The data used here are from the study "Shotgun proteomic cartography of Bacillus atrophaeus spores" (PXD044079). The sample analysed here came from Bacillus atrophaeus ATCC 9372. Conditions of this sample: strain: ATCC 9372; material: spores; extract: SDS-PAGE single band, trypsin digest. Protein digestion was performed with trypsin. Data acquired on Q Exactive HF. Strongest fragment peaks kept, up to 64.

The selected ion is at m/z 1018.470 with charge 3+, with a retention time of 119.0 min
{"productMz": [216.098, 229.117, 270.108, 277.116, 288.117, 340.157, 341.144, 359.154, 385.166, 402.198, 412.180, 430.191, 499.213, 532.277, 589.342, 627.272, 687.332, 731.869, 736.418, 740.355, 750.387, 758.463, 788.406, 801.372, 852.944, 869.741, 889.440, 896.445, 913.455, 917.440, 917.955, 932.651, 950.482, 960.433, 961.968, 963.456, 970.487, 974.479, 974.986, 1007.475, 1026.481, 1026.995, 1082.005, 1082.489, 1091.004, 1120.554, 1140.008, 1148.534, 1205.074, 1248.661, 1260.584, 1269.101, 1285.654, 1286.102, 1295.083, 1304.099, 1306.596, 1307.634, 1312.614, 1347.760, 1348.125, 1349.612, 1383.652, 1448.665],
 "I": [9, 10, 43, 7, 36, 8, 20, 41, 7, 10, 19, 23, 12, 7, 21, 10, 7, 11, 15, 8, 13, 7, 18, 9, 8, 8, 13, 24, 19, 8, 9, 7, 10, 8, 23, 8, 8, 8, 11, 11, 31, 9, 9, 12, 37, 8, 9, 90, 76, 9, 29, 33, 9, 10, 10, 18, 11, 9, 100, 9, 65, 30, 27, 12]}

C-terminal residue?
R, that is, arginine.

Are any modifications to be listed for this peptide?
None.

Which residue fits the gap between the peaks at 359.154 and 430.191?
Observed difference: 71.037. Matching residue: alanine (A). Residue mass: 71.037.

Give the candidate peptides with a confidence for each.
ASEAASQLDEEMSEIRGEIQEAQAAFSR 0.90

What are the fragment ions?
y7 750.387
y9 1007.475
y10 1120.554
y13++ 731.869
y14++ 788.406
y15++ 852.944
y16++ 896.445
y17++ 961.968
y18++ 1026.481
y19++ 1091.004
y20++ 1148.534
y21++ 1205.074
y22++ 1269.101
y23++ 1312.614
y24++ 1348.125
y25++ 1383.652
b3 288.117
b4 359.154
b5 430.191
y19-H2O++ 1082.005
y19-NH3++ 1082.489
y20-NH3++ 1140.008
y22-NH3++ 1260.584
y23-NH3++ 1304.099
b3-H2O 270.108
b4-H2O 341.144
b5-H2O 412.180
b6-H2O 499.213
b7-H2O 627.272
b8-H2O 740.355
a5 402.198
int. SQ 216.098
int. LD 229.117

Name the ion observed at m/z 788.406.
The ion observed at m/z 788.406 is y14++. It represents the last 14 residues (IRGEIQEAQAAFSR), charge 2+.